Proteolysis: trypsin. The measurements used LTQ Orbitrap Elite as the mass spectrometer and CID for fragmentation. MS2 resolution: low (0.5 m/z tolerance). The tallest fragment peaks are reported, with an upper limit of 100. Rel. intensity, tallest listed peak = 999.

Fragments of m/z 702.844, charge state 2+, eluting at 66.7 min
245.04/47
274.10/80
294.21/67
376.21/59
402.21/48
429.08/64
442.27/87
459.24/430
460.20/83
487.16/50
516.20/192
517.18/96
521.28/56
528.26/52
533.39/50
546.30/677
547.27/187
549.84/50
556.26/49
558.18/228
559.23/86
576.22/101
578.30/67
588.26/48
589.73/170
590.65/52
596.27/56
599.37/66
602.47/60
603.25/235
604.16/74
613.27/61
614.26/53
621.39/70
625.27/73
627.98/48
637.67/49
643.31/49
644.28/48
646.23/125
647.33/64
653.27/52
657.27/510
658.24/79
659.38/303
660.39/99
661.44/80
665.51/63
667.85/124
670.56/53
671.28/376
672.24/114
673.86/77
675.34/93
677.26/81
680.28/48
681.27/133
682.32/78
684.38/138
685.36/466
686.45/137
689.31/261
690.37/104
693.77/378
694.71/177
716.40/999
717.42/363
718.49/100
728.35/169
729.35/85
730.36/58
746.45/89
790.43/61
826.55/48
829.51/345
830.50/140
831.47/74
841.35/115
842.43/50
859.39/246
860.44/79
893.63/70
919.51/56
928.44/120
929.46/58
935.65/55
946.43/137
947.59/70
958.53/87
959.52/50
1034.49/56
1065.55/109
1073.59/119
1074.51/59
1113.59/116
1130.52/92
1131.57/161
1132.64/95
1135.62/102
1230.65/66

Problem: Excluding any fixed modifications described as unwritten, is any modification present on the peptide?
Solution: None.

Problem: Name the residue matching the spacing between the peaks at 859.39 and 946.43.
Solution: Taking the difference yields 87.04, in agreement with serine (S), residue mass 87.03.

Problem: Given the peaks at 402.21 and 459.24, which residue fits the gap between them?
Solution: The difference is 57.03, which corresponds to glycine (G), residue mass 57.02.

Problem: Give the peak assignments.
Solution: {"274.10": "y(2)", "402.21": "y(3)", "459.24": "y(4)", "546.30": "y(5)", "659.38": "y(6)", "716.40": "y(7)", "829.51": "y(8)", "958.53": "y(9)", "1073.59": "y(10)", "576.22": "b(5)", "689.31": "b(6)", "746.45": "b(7)", "859.39": "b(8)", "946.43": "b(9)", "1131.57": "b(11)", "1230.65": "b(12)", "442.27": "y(4)-NH3", "429.08": "b(4)-H2O", "558.18": "b(5)-H2O", "671.28": "b(6)-H2O", "728.35": "b(7)-H2O", "841.35": "b(8)-H2O", "928.44": "b(9)-H2O", "1113.59": "b(11)-H2O", "693.77": "parent-H2O²⁺", "460.20": "y(4) isotope", "547.27": "y(5) isotope", "559.23": "b(5)-H2O isotope", "660.39": "y(6) isotope", "672.24": "b(6)-H2O isotope", "690.37": "b(6) isotope", "717.42": "y(7) isotope", "729.35": "b(7)-H2O isotope", "830.50": "y(8) isotope", "842.43": "b(8)-H2O isotope", "860.44": "b(8) isotope", "929.46": "b(9)-H2O isotope", "947.59": "b(9) isotope", "959.52": "y(9) isotope", "1074.51": "y(10) isotope", "1132.64": "b(11) isotope"}

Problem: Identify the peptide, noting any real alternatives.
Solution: EAMDEIGLSGQVR - 99%

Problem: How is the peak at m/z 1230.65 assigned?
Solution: m/z: 1230.65 | Ion: b(12) | Description: the first 12 residues (EAMDEIGLSGQV), charge 1+